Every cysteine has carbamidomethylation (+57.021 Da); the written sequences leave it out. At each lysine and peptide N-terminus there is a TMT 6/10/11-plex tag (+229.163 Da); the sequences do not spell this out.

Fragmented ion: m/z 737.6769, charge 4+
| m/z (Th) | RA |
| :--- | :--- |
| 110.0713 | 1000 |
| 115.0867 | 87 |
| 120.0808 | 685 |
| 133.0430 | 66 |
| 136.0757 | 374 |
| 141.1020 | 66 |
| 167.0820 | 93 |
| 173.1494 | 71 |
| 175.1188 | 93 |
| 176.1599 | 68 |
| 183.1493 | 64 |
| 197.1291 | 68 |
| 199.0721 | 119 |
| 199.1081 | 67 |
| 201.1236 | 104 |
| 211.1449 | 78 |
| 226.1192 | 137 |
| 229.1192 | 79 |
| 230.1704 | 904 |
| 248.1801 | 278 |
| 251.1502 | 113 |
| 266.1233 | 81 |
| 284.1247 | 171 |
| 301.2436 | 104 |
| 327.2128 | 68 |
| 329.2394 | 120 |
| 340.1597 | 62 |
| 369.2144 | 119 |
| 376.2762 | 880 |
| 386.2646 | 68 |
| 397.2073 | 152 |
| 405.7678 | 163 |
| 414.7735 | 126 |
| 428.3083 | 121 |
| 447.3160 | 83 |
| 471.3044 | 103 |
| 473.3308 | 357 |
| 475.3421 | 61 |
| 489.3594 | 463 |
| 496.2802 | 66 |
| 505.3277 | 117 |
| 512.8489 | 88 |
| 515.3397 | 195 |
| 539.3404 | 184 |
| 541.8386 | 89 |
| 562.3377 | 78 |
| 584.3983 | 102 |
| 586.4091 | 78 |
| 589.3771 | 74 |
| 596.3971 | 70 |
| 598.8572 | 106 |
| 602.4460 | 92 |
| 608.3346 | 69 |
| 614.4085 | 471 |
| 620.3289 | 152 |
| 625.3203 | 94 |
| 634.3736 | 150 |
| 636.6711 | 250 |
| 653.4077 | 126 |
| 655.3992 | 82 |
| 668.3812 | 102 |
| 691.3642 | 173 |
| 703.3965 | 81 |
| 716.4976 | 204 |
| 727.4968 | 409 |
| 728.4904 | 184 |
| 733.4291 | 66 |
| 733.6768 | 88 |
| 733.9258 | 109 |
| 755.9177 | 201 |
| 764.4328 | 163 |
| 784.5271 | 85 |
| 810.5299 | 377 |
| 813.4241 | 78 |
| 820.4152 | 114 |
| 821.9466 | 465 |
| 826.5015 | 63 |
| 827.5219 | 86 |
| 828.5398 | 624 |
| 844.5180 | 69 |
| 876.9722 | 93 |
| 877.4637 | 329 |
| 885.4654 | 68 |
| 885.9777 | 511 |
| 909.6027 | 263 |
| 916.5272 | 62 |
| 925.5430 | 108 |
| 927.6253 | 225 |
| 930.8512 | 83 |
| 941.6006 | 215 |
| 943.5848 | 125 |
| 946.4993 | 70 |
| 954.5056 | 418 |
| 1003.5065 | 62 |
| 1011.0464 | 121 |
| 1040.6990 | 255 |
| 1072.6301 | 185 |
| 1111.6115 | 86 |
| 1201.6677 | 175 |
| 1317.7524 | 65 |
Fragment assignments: 376.2762 [y1], 539.3404 [y2], 668.3812 [y3], 541.8386 [y5²⁺], 598.8572 [y6²⁺], 655.3992 [y7²⁺], 764.4328 [y8²⁺], 821.9466 [y9²⁺], 885.9777 [y10²⁺], 954.5056 [y11²⁺], 636.6711 [y11³⁺], 1011.0464 [y12²⁺], 329.2394 [b1], 428.3083 [b2], 515.3397 [b3], 614.4085 [b4], 727.4968 [b5], 828.5398 [b6], 1040.6990 [b8], 589.3771 [b9²⁺], 653.4077 [b10²⁺], 755.9177 [y8-NH3²⁺], 876.9722 [y10-H2O²⁺], 877.4637 [y10-NH3²⁺], 596.3971 [b4-H2O], 810.5299 [b6-H2O], 909.6027 [b7-H2O], 301.2436 [a1], 586.4091 [a4], 201.1236 [internal-TV], 251.1502 [internal-LH], 266.1233 [internal-HQ], 110.0713 [imm H], 136.0757 [imm Y], 230.1704 [intact tag]
Peptide call: VVSVLTVLHQDW[Dioxidation]LNGKEYK [90%]
Modified residues: dioxidation on W12
Error: -0.1 ppm
Explained intensity: 55%
Backbone bonds with an ion: 17 of 18
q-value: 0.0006

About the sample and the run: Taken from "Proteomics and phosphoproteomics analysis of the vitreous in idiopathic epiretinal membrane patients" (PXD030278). Species of origin: Homo sapiens. Digestion was done with trypsin. Tandem mass spectra were obtained on Orbitrap Exploris 480 by means of HCD fragmentation.